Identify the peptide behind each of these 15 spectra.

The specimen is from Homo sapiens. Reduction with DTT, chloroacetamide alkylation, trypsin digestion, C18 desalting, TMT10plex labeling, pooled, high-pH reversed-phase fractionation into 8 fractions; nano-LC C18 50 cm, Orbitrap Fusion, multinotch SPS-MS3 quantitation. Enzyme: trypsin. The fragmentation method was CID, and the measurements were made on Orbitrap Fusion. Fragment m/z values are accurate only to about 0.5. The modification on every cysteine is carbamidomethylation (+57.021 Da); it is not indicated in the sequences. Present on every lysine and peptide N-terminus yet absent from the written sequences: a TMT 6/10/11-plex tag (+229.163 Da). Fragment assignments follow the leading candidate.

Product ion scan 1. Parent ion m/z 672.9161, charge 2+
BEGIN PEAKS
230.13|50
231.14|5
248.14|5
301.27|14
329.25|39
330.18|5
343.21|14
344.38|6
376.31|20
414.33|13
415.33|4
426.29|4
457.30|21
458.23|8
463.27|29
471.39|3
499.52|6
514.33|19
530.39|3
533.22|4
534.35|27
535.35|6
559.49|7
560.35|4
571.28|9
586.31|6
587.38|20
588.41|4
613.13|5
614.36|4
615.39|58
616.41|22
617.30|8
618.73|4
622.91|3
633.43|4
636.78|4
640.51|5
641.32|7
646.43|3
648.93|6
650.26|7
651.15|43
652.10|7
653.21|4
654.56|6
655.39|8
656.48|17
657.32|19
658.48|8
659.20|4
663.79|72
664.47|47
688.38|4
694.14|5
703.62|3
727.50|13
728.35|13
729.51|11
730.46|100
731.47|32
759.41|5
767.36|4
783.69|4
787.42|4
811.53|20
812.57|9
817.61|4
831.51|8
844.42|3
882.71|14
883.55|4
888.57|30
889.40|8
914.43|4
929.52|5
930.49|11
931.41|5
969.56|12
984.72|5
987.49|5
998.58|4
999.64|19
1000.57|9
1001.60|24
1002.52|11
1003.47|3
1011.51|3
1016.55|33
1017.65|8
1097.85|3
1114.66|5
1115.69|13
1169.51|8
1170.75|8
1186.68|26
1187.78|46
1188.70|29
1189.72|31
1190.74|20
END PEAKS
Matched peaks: 376.31 y1; 463.27 y2; 534.35 y3; 633.43 y4; 730.46 y5; 831.51 y6; 888.57 y7; 1016.55 y8; 329.25 b1; 457.30 b2; 514.33 b3; 615.39 b4; 811.53 b6; 969.56 b8; 998.58 y8-H2O; 999.64 y8-NH3; 301.27 a1; 587.38 a4; 663.79 precursor-H2O++; 458.23 b2 iso1; 535.35 y3 iso1; 731.47 y5 iso1; 812.57 b6 iso1; 889.40 y7 iso1; 1000.57 y8-NH3 iso1; 1017.65 y8 iso1
Hits:
  VQGTPVASK | firm, 99%
Intensity explained: 46%; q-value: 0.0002; Residues whose order the peaks leave open: none

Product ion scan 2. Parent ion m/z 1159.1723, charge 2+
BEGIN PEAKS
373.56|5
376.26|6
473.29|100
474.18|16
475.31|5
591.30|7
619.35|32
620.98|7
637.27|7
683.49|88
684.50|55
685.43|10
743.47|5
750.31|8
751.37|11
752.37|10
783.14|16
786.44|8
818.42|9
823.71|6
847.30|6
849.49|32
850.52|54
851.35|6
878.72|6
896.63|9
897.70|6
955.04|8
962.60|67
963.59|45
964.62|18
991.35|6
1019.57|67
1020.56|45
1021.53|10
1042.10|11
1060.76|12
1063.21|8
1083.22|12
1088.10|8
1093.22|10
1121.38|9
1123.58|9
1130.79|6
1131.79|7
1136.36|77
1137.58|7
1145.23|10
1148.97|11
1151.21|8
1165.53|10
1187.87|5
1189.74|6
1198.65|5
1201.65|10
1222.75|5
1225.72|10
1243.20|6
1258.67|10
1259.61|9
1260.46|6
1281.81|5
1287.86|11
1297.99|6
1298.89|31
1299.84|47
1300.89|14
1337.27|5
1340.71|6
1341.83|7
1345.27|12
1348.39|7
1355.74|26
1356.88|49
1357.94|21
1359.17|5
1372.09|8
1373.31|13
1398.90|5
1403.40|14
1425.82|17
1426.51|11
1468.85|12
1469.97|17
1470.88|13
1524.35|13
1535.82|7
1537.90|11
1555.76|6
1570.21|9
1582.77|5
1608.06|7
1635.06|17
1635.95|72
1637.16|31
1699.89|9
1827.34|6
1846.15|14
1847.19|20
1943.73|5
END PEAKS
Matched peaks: 376.26 y1; 473.29 y2; 683.49 y4; 896.63 y6; 1130.79 y8; 1201.65 y9; 1298.89 y10; 1355.74 y11; 1468.85 y12; 619.35 b3; 750.31 b4; 849.49 b5; 962.60 b6; 1019.57 b7; 1187.87 b9; 1258.67 b10; 1535.82 b12; 878.72 y6-H2O; 1281.81 y10-NH3; 591.30 a3; 474.18 y2 iso1; 897.70 y6 iso1; 963.59 b6 iso1; 1020.56 b7 iso1; 1259.61 b10 iso1
Hits:
  LFEMVLGPAAYNVPLPK | firm, 99%
Intensity explained: 39%; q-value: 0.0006; Residues whose order the peaks leave open: L1-E3, P14-L15

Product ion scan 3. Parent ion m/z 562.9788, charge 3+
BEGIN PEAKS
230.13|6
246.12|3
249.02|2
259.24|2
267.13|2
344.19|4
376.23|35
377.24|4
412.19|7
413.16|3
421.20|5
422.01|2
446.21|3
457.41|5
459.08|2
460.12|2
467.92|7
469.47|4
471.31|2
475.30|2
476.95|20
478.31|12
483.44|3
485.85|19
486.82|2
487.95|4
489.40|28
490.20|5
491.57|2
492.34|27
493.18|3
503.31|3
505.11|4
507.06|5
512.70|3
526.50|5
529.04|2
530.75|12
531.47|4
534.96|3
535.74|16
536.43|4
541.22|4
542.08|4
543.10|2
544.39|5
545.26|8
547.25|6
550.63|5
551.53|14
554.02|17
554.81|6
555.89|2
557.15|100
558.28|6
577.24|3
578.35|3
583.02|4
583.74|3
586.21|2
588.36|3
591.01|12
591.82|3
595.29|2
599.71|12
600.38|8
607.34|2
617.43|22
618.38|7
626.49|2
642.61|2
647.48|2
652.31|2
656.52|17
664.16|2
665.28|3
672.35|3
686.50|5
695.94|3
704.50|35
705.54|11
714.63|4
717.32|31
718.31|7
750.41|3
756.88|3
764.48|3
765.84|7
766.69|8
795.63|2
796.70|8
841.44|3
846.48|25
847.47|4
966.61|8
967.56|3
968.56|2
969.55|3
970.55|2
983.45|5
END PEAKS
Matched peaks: 376.23 y1; 489.40 y2; 617.43 y3; 704.50 y4; 841.44 y5; 485.85 y6++; 344.19 b1; 475.30 b2; 588.36 b3; 717.32 b4; 846.48 b5; 983.45 b6; 492.34 b6++; 535.74 b7++; 599.71 b8++; 656.52 b9++; 686.50 y4-H2O; 476.95 y6-H2O++; 591.01 b8-H2O++; 557.15 precursor-H2O+++; 377.24 y1 iso1; 490.20 y2 iso1; 618.38 y3 iso1; 705.54 y4 iso1; 718.31 b4 iso1; 847.47 b5 iso1
Hits:
  NMIEEHSQLK | firm, 99%
Intensity explained: 59%; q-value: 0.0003; Residues whose order the peaks leave open: none

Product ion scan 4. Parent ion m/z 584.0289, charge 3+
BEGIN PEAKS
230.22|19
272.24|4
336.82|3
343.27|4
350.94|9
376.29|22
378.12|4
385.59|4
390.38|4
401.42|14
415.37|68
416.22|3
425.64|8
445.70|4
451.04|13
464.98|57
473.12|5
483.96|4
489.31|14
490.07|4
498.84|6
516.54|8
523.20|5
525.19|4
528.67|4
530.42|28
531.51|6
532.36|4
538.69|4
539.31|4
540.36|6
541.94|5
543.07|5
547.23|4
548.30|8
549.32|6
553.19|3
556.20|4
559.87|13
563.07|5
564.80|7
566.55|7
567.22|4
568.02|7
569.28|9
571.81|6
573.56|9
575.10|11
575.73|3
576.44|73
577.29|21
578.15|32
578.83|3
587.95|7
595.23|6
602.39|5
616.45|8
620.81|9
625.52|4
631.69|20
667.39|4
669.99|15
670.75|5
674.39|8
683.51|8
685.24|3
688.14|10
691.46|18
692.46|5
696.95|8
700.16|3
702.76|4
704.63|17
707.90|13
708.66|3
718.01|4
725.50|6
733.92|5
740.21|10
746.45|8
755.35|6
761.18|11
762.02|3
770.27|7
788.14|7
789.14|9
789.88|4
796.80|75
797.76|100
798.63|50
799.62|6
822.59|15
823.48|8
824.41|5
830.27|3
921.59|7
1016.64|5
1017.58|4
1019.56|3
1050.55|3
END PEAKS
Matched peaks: 376.29 y1; 489.31 y2; 576.44 y3; 691.46 y4; 822.59 y5; 921.59 y6; 1050.55 y7; 704.63 y8++; 343.27 b1; 350.94 b2++; 415.37 b3++; 464.98 b4++; 530.42 b5++; 631.69 b7++; 688.14 b8++; 683.51 b2-NH3; 578.15 precursor-H2O+++; 577.29 y3 iso1; 692.46 y4 iso1; 823.48 y5 iso1
Hits:
  LKEVMDSLK | firm, 99%
Intensity explained: 39%; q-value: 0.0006; Residues whose order the peaks leave open: none

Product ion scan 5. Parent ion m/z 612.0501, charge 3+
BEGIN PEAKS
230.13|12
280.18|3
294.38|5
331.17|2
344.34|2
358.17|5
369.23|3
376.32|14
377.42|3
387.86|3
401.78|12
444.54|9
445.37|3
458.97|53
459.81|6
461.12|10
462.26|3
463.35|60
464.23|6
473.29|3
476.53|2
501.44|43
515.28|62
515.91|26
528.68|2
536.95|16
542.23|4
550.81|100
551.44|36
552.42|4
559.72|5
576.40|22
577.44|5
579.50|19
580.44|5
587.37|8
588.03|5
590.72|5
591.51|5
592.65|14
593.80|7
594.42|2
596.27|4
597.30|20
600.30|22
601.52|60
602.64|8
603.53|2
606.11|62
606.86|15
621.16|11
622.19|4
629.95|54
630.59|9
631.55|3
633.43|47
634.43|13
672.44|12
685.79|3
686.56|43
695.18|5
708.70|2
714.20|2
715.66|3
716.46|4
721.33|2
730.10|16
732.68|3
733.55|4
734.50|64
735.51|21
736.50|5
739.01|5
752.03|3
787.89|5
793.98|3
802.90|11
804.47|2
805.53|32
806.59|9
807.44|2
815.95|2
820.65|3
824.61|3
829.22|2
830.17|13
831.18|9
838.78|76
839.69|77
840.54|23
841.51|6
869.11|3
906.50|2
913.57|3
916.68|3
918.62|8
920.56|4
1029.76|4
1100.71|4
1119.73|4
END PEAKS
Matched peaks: 376.32 y1; 463.35 y2; 576.40 y3; 633.43 y4; 734.50 y5; 805.53 y6; 918.62 y7; 1119.73 y9; 587.37 b1; 715.66 b2; 401.78 b3++; 916.68 b4; 458.97 b4++; 1029.76 b5; 515.28 b5++; 1100.71 b6; 550.81 b6++; 601.52 b7++; 629.95 b8++; 686.56 b9++; 730.10 b10++; 606.11 precursor-H2O+++; 377.42 y1 iso1; 464.23 y2 iso1; 577.44 y3 iso1; 634.43 y4 iso1; 735.51 y5 iso1; 806.59 y6 iso1
Hits:
  KQSNLATGLSK | firm, 99%
Intensity explained: 54%; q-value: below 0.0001; Residues whose order the peaks leave open: none

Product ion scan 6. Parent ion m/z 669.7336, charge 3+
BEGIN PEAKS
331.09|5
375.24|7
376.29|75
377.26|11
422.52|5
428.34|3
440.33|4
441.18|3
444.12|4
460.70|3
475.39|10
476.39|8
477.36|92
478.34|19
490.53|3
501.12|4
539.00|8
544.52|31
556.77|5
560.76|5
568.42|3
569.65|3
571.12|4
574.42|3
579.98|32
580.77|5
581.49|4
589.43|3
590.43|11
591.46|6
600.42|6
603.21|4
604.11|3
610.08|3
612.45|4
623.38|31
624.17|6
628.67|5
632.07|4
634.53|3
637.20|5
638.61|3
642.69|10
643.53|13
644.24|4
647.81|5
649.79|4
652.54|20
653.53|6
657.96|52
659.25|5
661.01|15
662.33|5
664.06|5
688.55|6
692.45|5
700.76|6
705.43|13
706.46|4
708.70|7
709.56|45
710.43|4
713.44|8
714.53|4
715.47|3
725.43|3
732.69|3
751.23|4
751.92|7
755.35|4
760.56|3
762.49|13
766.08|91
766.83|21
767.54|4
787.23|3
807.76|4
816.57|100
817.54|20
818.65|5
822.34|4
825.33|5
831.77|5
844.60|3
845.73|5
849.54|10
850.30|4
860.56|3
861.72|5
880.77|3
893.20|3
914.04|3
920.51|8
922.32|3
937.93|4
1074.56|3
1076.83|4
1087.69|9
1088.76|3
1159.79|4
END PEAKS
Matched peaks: 376.29 y1; 477.36 y2; 590.43 y3; 705.43 y4; 762.49 y5; 849.54 y6; 920.51 y7; 600.42 b4; 713.44 b5; 860.56 b6; 1087.69 b8; 544.52 b8++; 579.98 b9++; 623.38 b10++; 709.56 b12++; 766.08 b13++; 816.57 b14++; 377.26 y1 iso1; 478.34 y2 iso1; 591.46 y3 iso1; 706.46 y4 iso1; 714.53 b5 iso1; 1088.76 b8 iso1
Hits:
  IGSIIFQVASGDITK | firm, 99%
Intensity explained: 58%; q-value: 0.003; Residues whose order the peaks leave open: I1-I4, Q7-V8

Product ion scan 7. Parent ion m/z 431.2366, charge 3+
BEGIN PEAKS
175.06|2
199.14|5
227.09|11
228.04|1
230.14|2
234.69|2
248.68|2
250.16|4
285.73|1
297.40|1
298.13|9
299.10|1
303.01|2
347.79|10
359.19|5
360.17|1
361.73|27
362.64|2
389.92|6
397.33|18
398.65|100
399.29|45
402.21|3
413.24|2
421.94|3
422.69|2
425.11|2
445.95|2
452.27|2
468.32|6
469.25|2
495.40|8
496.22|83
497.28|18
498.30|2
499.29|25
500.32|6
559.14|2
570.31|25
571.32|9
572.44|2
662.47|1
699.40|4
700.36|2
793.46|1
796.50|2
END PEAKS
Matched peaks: 175.06 y1; 402.21 y3; 499.29 y4; 250.16 y4++; 570.31 y5; 699.40 y6; 796.50 y7; 398.65 y7++; 359.19 b1; 496.22 b2; 248.68 b2++; 361.73 b4++; 397.33 b5++; 495.40 b7++; 468.32 a2; 360.17 b1 iso1; 497.28 b2 iso1; 500.32 y4 iso1; 571.32 y5 iso1; 700.36 y6 iso1
Hits:
  EHPEAPVQR | firm, 99%
Intensity explained: 74%; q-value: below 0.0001; Residues whose order the peaks leave open: none

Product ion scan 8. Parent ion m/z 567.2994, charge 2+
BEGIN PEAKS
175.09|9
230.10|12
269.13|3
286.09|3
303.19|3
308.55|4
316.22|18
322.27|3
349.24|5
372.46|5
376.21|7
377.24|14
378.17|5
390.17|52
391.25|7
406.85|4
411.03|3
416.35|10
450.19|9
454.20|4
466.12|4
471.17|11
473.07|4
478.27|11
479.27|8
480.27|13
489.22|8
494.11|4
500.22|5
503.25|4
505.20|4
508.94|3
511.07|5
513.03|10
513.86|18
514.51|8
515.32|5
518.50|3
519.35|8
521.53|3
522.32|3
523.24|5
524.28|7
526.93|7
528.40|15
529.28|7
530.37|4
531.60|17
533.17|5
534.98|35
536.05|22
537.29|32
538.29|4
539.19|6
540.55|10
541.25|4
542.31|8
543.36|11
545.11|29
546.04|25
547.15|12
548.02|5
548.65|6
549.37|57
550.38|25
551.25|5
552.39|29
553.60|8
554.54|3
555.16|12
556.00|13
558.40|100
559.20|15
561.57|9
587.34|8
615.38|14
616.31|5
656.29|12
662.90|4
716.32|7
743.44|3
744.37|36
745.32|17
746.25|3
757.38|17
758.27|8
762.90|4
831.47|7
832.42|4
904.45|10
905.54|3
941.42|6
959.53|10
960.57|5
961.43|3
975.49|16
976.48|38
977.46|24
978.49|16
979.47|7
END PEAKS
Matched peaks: 175.09 y1; 303.19 y2; 390.17 y3; 519.35 y4; 656.29 y5; 757.38 y6; 377.24 b1; 478.27 b2; 615.38 b3; 744.37 b4; 831.47 b5; 416.35 b5++; 959.53 b6; 941.42 b6-H2O; 349.24 a1; 587.34 a3; 558.40 precursor-H2O++; 378.17 b1 iso1; 391.25 y3 iso1; 616.31 b3 iso1; 745.32 b4 iso1; 758.27 y6 iso1; 832.42 b5 iso1; 960.57 b6 iso1
Hits:
  FTHESQR | good, 95%
Intensity explained: 32%; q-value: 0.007; Residues whose order the peaks leave open: none

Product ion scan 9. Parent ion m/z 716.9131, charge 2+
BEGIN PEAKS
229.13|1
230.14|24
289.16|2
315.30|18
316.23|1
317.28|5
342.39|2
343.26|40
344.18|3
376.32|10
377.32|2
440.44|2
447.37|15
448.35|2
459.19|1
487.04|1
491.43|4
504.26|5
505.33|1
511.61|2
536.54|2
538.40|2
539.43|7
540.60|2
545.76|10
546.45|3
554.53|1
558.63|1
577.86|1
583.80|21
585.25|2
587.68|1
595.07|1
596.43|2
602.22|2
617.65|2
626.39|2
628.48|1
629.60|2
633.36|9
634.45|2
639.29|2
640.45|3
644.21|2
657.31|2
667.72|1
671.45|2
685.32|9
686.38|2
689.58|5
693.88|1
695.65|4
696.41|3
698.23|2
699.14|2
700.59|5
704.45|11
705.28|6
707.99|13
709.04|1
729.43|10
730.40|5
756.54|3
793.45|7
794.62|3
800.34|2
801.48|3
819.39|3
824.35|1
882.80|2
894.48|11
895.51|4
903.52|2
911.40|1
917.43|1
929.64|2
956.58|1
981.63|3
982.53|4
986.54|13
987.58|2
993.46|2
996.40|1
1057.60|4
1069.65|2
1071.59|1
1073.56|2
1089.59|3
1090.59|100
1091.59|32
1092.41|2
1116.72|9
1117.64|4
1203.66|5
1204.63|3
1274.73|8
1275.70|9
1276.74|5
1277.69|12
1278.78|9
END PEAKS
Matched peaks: 376.32 y1; 447.37 y2; 633.36 y4; 317.28 y4++; 793.45 y5; 894.48 y6; 1090.59 y8; 545.76 y8++; 343.26 b1; 440.44 b2; 539.43 b3; 640.45 b4; 986.54 b7; 1057.60 b8; 315.30 a1; 707.99 precursor-H2O++; 377.32 y1 iso1; 448.35 y2 iso1; 540.60 b3 iso1; 634.45 y4 iso1; 794.62 y5 iso1; 895.51 y6 iso1; 987.58 b7 iso1; 1091.59 y8 iso1
Hits:
  LPVTCGEAK | firm, 98%
Intensity explained: 54%; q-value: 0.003; Residues whose order the peaks leave open: G6-E7

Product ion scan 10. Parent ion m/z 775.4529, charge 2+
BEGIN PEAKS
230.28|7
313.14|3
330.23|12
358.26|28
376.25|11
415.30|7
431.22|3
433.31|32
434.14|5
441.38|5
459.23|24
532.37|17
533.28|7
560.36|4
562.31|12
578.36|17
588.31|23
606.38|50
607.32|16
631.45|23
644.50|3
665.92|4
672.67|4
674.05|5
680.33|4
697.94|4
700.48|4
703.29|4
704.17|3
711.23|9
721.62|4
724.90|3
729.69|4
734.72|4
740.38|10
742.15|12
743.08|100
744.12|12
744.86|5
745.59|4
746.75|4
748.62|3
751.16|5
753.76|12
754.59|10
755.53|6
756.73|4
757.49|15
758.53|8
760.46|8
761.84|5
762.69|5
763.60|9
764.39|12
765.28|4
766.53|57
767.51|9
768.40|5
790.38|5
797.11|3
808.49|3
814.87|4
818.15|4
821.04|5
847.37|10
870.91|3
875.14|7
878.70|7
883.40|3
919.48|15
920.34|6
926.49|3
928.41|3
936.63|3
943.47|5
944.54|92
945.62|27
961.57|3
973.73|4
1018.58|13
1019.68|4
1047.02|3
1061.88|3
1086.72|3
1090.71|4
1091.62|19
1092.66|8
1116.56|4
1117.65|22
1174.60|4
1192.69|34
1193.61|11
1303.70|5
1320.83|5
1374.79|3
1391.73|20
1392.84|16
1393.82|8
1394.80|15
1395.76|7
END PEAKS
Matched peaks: 376.25 y1; 433.31 y2; 532.37 y3; 631.45 y4; 760.46 y5; 944.54 y7; 1091.62 y8; 1192.69 y9; 358.26 b1; 459.23 b2; 606.38 b3; 790.38 b5; 919.48 b6; 1018.58 b7; 1117.65 b8; 1174.60 b9; 926.49 y7-H2O; 441.38 b2-H2O; 588.31 b3-H2O; 330.23 a1; 431.22 a2; 578.36 a3; 766.53 precursor-H2O++; 434.14 y2 iso1; 533.28 y3 iso1; 607.32 b3 iso1; 920.34 b6 iso1; 945.62 y7 iso1; 1019.68 b7 iso1; 1092.66 y8 iso1; 1193.61 y9 iso1
Hits:
  QTFPSEVVGK | firm, 99%
Intensity explained: 54%; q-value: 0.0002; Residues whose order the peaks leave open: P4-S5

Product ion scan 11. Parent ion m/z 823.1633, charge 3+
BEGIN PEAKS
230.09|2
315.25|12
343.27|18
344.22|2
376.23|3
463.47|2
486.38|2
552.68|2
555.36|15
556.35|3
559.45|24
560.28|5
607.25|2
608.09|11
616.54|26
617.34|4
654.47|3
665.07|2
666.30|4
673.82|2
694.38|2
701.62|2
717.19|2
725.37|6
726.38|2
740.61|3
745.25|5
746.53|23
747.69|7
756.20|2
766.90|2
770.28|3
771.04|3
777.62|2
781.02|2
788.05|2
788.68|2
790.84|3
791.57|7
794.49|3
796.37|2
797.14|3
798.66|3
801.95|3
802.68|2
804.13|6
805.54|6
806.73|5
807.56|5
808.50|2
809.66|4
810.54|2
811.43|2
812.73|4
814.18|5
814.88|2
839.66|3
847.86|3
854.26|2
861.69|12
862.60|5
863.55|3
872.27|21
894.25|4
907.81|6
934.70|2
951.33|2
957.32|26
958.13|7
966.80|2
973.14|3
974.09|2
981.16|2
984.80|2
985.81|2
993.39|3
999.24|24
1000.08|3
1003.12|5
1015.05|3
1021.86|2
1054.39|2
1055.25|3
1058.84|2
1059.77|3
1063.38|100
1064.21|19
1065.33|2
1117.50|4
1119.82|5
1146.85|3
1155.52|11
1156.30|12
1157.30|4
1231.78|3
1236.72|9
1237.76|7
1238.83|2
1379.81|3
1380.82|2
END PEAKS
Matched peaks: 376.23 y1; 746.53 y5; 1231.78 y7; 616.54 y7++; 872.27 y12++; 957.32 y14++; 1063.38 y16++; 343.27 b1; 555.36 b3; 654.47 b4; 725.37 b5; 1236.72 b10; 861.69 b12++; 1003.12 b15++; 315.25 a1; 556.35 b3 iso1; 726.38 b5 iso1; 747.69 y5 iso1; 1237.76 b10 iso1
Hits:
  IPDVAPIVSDQKPSVSK | firm, 99%
Intensity explained: 48%; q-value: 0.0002; Residues whose order the peaks leave open: P2-D3, P6-D10, Q11-K12, P13-V15

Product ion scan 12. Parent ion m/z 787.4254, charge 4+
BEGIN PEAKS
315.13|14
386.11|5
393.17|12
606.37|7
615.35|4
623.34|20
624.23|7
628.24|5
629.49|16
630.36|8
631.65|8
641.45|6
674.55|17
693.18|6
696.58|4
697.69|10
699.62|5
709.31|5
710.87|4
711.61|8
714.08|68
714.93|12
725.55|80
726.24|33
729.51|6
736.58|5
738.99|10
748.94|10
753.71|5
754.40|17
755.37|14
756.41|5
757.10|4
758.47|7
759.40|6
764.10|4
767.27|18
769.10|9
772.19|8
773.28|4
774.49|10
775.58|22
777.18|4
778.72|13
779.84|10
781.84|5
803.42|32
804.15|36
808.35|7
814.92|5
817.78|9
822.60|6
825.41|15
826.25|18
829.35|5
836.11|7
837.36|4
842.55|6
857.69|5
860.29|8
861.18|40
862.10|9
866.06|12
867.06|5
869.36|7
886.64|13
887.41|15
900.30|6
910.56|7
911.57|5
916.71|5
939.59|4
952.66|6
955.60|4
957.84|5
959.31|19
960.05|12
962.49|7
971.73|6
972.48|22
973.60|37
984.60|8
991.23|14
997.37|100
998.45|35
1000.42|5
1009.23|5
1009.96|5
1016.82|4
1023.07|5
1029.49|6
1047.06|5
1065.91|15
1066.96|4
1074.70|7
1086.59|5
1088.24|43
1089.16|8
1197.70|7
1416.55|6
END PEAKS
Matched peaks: 629.49 y3; 758.47 y4; 886.64 y6; 1086.59 y8; 674.55 y11++; 738.99 y12++; 861.18 y14++; 1088.24 y16++; 623.34 b3; 754.40 b4; 825.41 b5; 972.48 b6; 714.08 b8++; 1074.70 b15++; 959.31 b20+++; 803.42 y13-H2O++; 624.23 b3 iso1; 630.36 y3 iso1
Hits:
  TEYMAFPKPFESSSSIGAEKPR | firm, 99%
Intensity explained: 29%; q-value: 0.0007; Residues whose order the peaks leave open: T1-Y3, P7-K8, P9-F10, G17-A18, P21-R22

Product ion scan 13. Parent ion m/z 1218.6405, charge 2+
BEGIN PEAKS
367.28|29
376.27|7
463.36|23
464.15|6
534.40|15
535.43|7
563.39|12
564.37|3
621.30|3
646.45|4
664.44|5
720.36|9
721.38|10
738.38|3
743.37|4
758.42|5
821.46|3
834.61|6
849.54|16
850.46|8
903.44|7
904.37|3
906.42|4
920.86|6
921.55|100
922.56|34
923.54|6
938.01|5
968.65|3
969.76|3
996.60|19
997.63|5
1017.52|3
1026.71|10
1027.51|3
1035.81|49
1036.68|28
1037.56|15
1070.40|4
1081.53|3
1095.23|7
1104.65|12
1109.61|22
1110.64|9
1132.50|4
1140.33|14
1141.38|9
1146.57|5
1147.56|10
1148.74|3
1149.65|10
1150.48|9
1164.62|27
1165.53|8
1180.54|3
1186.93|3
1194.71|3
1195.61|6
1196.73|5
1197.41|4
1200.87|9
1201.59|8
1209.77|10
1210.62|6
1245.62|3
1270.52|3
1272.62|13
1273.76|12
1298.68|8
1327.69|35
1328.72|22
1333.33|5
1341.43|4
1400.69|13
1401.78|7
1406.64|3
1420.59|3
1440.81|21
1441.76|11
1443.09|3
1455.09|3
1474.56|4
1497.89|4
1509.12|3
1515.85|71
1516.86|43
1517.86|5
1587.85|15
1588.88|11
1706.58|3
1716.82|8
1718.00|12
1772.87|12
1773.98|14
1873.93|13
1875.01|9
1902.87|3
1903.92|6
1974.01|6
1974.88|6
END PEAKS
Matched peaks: 376.27 y1; 463.36 y2; 534.40 y3; 720.36 y4; 834.61 y5; 921.55 y6; 1164.62 y8; 1327.69 y9; 1440.81 y10; 1587.85 y11; 1772.87 y13; 1873.93 y14; 1035.81 y16++; 367.28 b1; 563.39 b3; 664.44 b4; 721.38 b5; 849.54 b6; 996.60 b7; 1109.61 b8; 1272.62 b9; 1400.69 b10; 1515.85 b11; 1716.82 b13; 1902.87 b14; 1974.01 b15; 903.44 y6-H2O; 1146.57 y8-H2O; 1147.56 y8-NH3; 1026.71 y16-H2O++; 646.45 b4-H2O; 1497.89 b11-H2O; 821.46 a6; 968.65 a7; 1209.77 precursor-H2O++; 564.37 b3 iso1; 850.46 b6 iso1; 904.37 y6-H2O iso1; 922.56 y6 iso1; 997.63 b7 iso1; 1110.64 b8 iso1; 1148.74 y8-NH3 iso1; 1165.53 y8 iso1; 1273.76 b9 iso1; 1328.72 y9 iso1; 1401.78 b10 iso1; 1441.76 y10 iso1; 1516.86 b11 iso1; 1588.88 y11 iso1; 1773.98 y13 iso1; 1875.01 y14 iso1; 1974.88 b15 iso1
Hits:
  HPVTGQFLYQDSNWASK | firm, 99%
Intensity explained: 74%; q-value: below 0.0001; Residues whose order the peaks leave open: P2-V3

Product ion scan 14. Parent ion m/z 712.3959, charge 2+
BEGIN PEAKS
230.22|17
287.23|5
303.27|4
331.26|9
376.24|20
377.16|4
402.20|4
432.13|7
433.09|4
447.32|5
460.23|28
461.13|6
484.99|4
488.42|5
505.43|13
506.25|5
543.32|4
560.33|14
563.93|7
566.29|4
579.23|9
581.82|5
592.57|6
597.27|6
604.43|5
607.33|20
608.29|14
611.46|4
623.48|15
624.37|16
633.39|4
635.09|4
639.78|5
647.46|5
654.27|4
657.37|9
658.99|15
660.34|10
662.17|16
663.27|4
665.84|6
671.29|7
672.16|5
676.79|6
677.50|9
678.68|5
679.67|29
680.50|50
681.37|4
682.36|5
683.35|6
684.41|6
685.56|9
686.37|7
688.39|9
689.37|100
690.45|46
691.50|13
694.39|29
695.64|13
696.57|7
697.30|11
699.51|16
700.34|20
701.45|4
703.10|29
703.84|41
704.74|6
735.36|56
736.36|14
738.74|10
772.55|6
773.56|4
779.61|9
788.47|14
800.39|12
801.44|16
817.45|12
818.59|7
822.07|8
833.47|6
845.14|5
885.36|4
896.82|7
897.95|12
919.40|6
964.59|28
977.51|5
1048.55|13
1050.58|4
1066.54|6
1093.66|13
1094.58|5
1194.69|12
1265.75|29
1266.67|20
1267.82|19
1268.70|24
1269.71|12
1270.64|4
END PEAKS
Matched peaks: 376.24 y1; 505.43 y2; 689.37 y4; 817.45 y5; 964.59 y6; 1093.66 y7; 331.26 b1; 460.23 b2; 607.33 b3; 735.36 b4; 919.40 b6; 1048.55 b7; 671.29 y4-H2O; 800.39 y5-NH3; 303.27 a1; 579.23 a3; 703.84 precursor-H2O++; 377.16 y1 iso1; 461.13 b2 iso1; 506.25 y2 iso1; 690.45 y4 iso1; 736.36 b4 iso1; 818.59 y5 iso1; 1094.58 y7 iso1
Hits:
  TEFQPSEK | firm, 99%
Intensity explained: 38%; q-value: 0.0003; Residues whose order the peaks leave open: P5-S6

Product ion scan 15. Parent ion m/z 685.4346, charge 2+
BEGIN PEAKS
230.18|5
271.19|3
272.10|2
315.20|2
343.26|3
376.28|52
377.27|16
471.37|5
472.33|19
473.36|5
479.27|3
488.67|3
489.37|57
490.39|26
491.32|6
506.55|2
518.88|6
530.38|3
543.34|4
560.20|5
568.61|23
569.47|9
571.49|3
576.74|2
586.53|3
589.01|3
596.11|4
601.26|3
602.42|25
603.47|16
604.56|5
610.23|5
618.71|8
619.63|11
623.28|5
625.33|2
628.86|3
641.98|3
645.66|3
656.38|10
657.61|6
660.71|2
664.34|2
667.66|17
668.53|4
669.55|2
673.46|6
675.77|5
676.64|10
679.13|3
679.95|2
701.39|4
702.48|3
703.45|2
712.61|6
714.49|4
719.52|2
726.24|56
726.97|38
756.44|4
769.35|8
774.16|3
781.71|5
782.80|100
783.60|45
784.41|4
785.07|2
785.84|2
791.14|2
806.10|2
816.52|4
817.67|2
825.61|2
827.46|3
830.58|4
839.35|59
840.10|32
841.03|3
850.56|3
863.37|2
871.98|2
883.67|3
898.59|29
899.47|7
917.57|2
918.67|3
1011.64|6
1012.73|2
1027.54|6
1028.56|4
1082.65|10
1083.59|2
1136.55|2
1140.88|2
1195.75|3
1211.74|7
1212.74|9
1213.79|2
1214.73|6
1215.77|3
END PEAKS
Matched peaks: 714.49 y6; 827.46 y7; 1027.54 y9; 343.26 b1; 543.34 b3; 656.38 b4; 1011.64 b7; 1082.65 b8; 1195.75 b9; 271.19 y2-NH3; 315.20 a1; 472.33 y4 or b2; 898.59 y8 or b6; 676.64 precursor-H2O++; 1012.73 b7 iso1; 1028.56 y9 iso1; 1083.59 b8 iso1
Hits:
  LEALLELALR | good, 90%
Intensity explained: 13%; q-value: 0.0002; Residues whose order the peaks leave open: E2-A3, L5-L7